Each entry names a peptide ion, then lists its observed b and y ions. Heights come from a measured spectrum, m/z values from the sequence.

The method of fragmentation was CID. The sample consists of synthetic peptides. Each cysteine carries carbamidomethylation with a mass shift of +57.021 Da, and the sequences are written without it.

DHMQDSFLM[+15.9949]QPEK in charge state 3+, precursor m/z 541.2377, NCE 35
276.155 50 y2
314.113 30 b5++
324.655 100 y5++
357.629 250 b6++
373.208 270 y3
381.197 569 y6++
384.134 40 b3
431.163 370 b7++
454.731 410 y7++
487.705 559 b8++
498.247 60 y8++
501.267 270 y4
512.192 70 b4
555.760 40 y9++
561.223 310 b9++
619.790 20 y10++
625.252 360 b10++
627.219 90 b5
648.302 999 y5
673.779 240 b11++
685.310 20 y11++
714.251 310 b6
738.300 430 b12++
753.839 40 y12++
761.386 829 y6
861.320 420 b7
908.455 180 y7
974.404 90 b8
1121.439 20 b9
1249.498 10 b10

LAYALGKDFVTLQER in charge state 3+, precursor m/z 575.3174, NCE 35
175.119 40 y1
185.128 50 b2
216.614 10 y3++
273.156 60 y4++
304.162 110 y2
323.680 280 y5++
348.192 80 b3
359.218 20 b7++
373.214 90 y6++
416.732 20 b8++
419.229 160 b4
432.220 739 y3
446.748 70 y7++
490.266 160 b9++
504.261 90 y8++
532.313 310 b5
539.800 400 b10++
545.304 370 y4
568.309 50 y9++
589.334 70 b6
590.324 230 b11++
596.820 420 y10++
646.352 999 y5
653.362 220 y11++
688.880 220 y12++
710.895 90 b13++
717.429 30 b7
745.420 90 y6
770.412 659 y13++
775.417 70 b14++
805.930 60 y14++
832.456 60 b8
979.525 230 b9
1007.516 20 y8
1078.593 190 b10
1179.641 40 b11

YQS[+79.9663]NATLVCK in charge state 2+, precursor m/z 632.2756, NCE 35
292.129 609 b2
307.143 999 y2
406.212 829 y3
459.128 180 b3
486.715 60 y8++
519.296 519 y4
550.744 240 y9++
573.170 40 b4
620.344 599 y5
644.208 100 b5
691.381 330 y6
745.255 60 b6
805.424 440 y7
858.339 100 b7
957.408 120 b8
972.422 979 y8
1100.481 40 y9
1117.438 50 b9

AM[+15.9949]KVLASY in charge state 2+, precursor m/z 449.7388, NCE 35
182.081 967 y1
219.080 174 b2
223.625 127 b4++
269.113 983 y2
315.686 16 b6++
340.150 333 y3
347.175 127 b3
359.202 380 b7++
414.220 238 y7++
552.303 159 y5
559.327 619 b5
630.364 919 b6
680.398 714 y6
717.396 999 b7
827.433 48 y7

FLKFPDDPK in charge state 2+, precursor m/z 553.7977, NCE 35
244.166 180 y2
261.160 270 b2
268.665 20 b4++
286.140 20 y5++
317.192 20 b5++
359.193 80 y3
359.674 50 y6++
374.705 90 b6++
389.255 150 b3
423.721 230 y7++
432.219 200 b7++
474.219 50 y4
480.745 140 b8++
536.323 999 b4
571.272 50 y5
633.376 140 b5
718.341 190 y6
748.403 90 b6
846.436 330 y7
863.430 160 b7
959.520 70 y8
960.483 270 b8

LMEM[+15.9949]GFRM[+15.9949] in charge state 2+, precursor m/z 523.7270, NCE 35
166.053 295 y1
245.132 282 b2
263.626 26 y4++
322.154 256 y2
337.143 38 y5++
374.174 128 b3
401.665 359 y6++
441.204 205 b7++
467.185 884 y7++
469.223 128 y3
526.244 26 y4
578.231 38 b5
673.280 320 y5
725.300 90 b6
802.322 999 y6
881.401 551 b7
933.363 64 y7

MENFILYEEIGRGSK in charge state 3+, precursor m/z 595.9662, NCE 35
261.090 80 b2
375.133 20 b3
504.289 10 y5
519.764 40 y9++
522.202 20 b4
576.306 80 y10++
632.848 140 y11++
706.383 130 y12++
763.404 999 y13++
820.393 10 b14++
827.925 609 y14++

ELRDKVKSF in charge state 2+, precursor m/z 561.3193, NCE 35
253.118 44 y2
362.205 44 y6++
371.216 133 b6++
381.213 155 y3
399.235 44 b3
435.264 999 b7++
440.256 22 y7++
478.780 311 b8++
480.282 133 y4
496.798 466 y8++
514.262 111 b4
608.377 67 y5
642.357 89 b5
723.404 200 y6
741.425 244 b6
869.520 111 b7

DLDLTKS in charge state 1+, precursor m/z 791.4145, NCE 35
229.118 40 b2
234.145 60 y2
335.193 160 y3
344.145 470 b3
448.277 210 y4
457.229 290 b4
558.277 999 b5
563.304 130 y5
676.388 330 y6
686.372 40 b6

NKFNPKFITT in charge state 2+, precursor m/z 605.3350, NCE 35
221.113 80 y2
243.145 70 b2
390.214 130 b3
438.740 20 b7++
481.266 80 y4
484.266 80 y8++
495.282 170 b8++
504.257 290 b4
545.806 999 b9++
548.313 90 y9++
609.361 30 y5
706.413 300 y6
729.404 90 b6
820.456 200 y7
876.473 40 b7
967.525 350 y8
989.557 290 b8
1090.604 60 b9

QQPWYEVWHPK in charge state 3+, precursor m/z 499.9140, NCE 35
244.166 50 y2
257.124 20 b2
284.156 30 y4++
333.690 70 y5++
381.224 40 y3
398.211 50 y6++
479.743 50 y7++
567.304 170 y4
572.782 30 y8++
621.309 999 y9++
627.788 30 b9++
666.372 90 y5
676.315 10 b10++
685.338 40 y10++
703.320 20 b5
795.415 50 y6
832.362 40 b6

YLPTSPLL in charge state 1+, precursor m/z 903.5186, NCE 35
342.239 120 y3
429.271 80 y4
562.287 150 b5
627.371 999 y6
659.340 20 b6
772.424 160 b7

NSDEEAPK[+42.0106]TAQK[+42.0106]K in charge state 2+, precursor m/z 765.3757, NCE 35
317.218 110 y2
442.764 30 y7++
445.277 70 y3
446.152 40 b4
516.314 120 y4
542.803 10 y9++
575.194 100 b5
607.325 10 y10++
617.362 250 y5
646.231 300 b6
664.838 60 y11++
708.354 40 y12++
743.284 20 b7
787.467 30 y6
884.520 999 y7
913.390 130 b8
955.557 310 y8
1014.437 80 b9
1084.600 100 y9
1085.475 90 b10
1213.642 160 y10
1328.669 20 y11